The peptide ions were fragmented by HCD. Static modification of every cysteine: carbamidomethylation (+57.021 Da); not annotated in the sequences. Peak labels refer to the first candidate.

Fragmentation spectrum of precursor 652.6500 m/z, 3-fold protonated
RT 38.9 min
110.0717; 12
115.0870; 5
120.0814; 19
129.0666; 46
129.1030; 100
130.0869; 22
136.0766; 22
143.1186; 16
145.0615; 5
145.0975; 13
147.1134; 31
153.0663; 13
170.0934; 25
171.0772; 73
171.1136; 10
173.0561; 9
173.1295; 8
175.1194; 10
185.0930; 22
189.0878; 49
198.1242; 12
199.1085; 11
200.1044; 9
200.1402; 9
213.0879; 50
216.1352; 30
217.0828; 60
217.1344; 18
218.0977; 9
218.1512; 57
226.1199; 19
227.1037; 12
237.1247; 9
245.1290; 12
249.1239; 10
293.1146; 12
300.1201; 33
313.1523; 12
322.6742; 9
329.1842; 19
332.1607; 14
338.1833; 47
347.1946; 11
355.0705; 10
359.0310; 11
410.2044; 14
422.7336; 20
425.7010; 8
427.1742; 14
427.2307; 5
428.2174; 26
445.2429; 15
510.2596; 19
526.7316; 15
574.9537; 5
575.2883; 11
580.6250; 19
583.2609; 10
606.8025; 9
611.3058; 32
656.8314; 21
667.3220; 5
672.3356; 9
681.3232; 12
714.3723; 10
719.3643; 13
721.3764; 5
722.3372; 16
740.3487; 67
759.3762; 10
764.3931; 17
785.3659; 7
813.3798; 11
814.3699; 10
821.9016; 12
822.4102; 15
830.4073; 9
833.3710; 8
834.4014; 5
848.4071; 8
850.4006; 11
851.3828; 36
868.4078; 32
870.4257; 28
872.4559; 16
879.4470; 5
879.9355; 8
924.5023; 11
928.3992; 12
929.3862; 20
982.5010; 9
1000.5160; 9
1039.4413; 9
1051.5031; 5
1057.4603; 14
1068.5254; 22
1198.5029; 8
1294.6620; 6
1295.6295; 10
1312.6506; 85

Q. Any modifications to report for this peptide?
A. No, none to report.

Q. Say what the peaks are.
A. y1 +K (147.11) | y2 +A (218.15) | y3 +E (347.19) | y4 +Y (510.26) | y5 +T (611.31) | y6 +E (740.35) | y7 +Q (868.41) | y9 +SL (1068.53) | y11 +PF (1312.65) | y11++ (656.83) | y13++ +SK (764.39) | y14++ +D (821.90) | y15++ +P (870.43) | y15+++ (580.63) | b2 +TD (217.08) | y1-H2O (129.10) | y1-NH3 (130.09) | y2-H2O (200.14) | y3-H2O (329.18) | y6-H2O (722.34) | y7-H2O (850.40) | y7-NH3 (851.38) | y7-H2O++ (425.70) | y9-NH3 (1051.50) | y11-NH3 (1295.63) | a2 (189.09) | int PDS (300.12) | int PFS (332.16) | int PDSK (428.22) | int PFSL (445.24) | int PDSKPF (672.34) | imm(F) (120.08) | imm(Y) (136.08) | y14++ M+1 (822.41)

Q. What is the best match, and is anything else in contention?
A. TDPDSKPFSLQETYEAK (99%)